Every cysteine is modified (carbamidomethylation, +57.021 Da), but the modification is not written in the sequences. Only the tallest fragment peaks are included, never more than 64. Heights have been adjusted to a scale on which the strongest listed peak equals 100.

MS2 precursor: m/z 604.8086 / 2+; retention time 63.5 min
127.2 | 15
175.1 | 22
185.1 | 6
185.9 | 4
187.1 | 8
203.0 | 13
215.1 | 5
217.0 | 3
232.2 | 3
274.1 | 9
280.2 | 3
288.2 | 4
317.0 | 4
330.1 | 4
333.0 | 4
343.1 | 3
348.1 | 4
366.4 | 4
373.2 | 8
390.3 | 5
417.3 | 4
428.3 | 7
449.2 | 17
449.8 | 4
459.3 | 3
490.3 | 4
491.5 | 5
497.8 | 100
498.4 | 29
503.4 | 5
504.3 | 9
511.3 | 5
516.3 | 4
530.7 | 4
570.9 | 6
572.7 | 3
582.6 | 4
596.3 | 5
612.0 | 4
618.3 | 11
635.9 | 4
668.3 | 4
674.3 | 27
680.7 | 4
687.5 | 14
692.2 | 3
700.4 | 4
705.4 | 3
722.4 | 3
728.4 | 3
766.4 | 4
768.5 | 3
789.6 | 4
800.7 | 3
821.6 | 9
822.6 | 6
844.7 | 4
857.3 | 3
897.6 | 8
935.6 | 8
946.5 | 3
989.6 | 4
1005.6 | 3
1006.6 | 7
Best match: AMANFGLSELR (secure, 99%)
PTMs: none; Formula: C52H85N15O16S; Error: +0.6 ppm; Explained intensity: 26%; From protein: tRNA (cytidine/uridine-2'-O-)-methyltransferase TrmJ (trmJ, A0A2N9APA4); Species: Methylorubrum extorquens
Assigned peaks:
127.2 | 15 none
175.1 | 22 y1 or a2
185.1 | 6 b2-H2O
185.9 | 4 none
187.1 | 8 none
203.0 | 13 b2
215.1 | 5 none
217.0 | 3 none
232.2 | 3 none
274.1 | 9 b3
280.2 | 3 none
288.2 | 4 y2
317.0 | 4 none
330.1 | 4 none
333.0 | 4 none
343.1 | 3 none
348.1 | 4 none
366.4 | 4 none
373.2 | 8 none
390.3 | 5 none
417.3 | 4 y3
428.3 | 7 none
449.2 | 17 none
449.8 | 4 none
459.3 | 3 none
490.3 | 4 none
491.5 | 5 none
497.8 | 100 none
498.4 | 29 none
503.4 | 5 none
504.3 | 9 y4
511.3 | 5 none
516.3 | 4 none
530.7 | 4 none
570.9 | 6 none
572.7 | 3 none
582.6 | 4 none
596.3 | 5 none
612.0 | 4 none
618.3 | 11 none
635.9 | 4 none
668.3 | 4 none
674.3 | 27 y6
680.7 | 4 none
687.5 | 14 b7-H2O
692.2 | 3 none
700.4 | 4 none
705.4 | 3 b7
722.4 | 3 none
728.4 | 3 none
766.4 | 4 none
768.5 | 3 none
789.6 | 4 none
800.7 | 3 none
821.6 | 9 y7
822.6 | 6 none
844.7 | 4 none
857.3 | 3 none
897.6 | 8 none
935.6 | 8 y8
946.5 | 3 none
989.6 | 4 y9-NH3
1005.6 | 3 none
1006.6 | 7 none

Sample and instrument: Organism(s): Methylorubrum extorquens PA1. Sample conditions: strain: PA1; material: bacterial cells. Proteolysis: trypsin. Spectra were acquired by HCD fragmentation; the instrument was Orbitrap Fusion. Fragments were measured at unit resolution, so match them within 0.5 m/z.